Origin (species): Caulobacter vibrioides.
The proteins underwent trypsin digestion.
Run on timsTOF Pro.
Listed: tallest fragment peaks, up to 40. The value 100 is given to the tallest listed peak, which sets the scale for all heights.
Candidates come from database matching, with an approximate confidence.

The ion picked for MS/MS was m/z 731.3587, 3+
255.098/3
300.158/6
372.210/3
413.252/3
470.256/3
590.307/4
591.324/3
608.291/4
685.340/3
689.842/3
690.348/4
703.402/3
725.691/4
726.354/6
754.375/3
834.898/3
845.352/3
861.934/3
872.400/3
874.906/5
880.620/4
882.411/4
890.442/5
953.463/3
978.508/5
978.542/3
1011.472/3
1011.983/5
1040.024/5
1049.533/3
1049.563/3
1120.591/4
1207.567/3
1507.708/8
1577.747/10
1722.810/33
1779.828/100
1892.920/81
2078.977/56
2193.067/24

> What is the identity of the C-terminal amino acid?
Lysine (K).

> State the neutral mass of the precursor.
That works out to 2191.054 Da: (m/z − 1.00728) × 3.

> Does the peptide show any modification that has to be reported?
Nope.

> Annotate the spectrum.
300.158 b3, 470.256 b5, 590.307 y5, 685.340 b8, 689.842 y12++, 690.348 y12++ isotope, 703.402 y6, 725.691 parent-NH3+++, 754.375 y13++, 978.542 y8, 1011.472 y19++, 1049.563 y9, 1120.591 y10, 1507.708 y13, 1722.810 y16, 1779.828 y17, 1892.920 y18, 2078.977 y20

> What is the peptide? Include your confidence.
IGEIGGSAEEEAAQFLKDEAK
Reliability: firm, 99%

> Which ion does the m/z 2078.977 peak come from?
That's y20 at m/z 2078.977, in other words the last 20 residues (GEIGGSAEEEAAQFLKDEAK), charge 1+.